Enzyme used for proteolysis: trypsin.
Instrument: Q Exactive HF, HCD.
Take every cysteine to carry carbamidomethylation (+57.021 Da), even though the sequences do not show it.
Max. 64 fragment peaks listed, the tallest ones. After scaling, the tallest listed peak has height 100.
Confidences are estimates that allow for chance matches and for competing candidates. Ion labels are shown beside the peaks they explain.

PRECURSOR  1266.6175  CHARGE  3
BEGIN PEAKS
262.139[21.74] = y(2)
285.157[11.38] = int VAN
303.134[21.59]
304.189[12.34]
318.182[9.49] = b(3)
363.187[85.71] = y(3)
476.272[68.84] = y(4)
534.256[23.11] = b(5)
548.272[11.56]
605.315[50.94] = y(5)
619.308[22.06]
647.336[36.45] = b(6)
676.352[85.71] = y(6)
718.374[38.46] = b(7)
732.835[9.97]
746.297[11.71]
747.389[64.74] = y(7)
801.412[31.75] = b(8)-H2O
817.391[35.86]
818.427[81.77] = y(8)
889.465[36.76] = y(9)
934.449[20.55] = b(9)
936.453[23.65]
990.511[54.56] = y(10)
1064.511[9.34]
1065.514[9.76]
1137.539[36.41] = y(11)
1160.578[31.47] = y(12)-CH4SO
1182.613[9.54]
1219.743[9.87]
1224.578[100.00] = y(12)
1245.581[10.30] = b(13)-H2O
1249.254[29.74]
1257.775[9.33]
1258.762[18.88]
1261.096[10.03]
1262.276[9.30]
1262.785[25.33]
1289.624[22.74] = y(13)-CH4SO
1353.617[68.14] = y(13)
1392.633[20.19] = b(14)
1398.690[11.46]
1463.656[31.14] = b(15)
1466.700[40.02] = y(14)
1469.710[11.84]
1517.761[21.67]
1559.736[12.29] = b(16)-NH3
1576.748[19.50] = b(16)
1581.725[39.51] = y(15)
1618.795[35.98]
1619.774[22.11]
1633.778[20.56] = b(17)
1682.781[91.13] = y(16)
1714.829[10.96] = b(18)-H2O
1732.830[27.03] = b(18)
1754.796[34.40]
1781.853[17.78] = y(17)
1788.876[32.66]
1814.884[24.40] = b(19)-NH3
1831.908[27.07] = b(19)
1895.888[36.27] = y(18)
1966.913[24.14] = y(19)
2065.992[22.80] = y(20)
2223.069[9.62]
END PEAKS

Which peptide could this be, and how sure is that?
VAFTDLATDGGNTEALGVVANVTDLESM[+15.9949]TAAAAEITDK
Estimated confidence: 99%

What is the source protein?
Acetoacetyl-CoA reductase (phaB, P73826), residues 35 to 72.

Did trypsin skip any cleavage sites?
No.

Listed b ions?
b3, b5, b6, b7, b9, b14, b15, b16, b17, b18 and b19.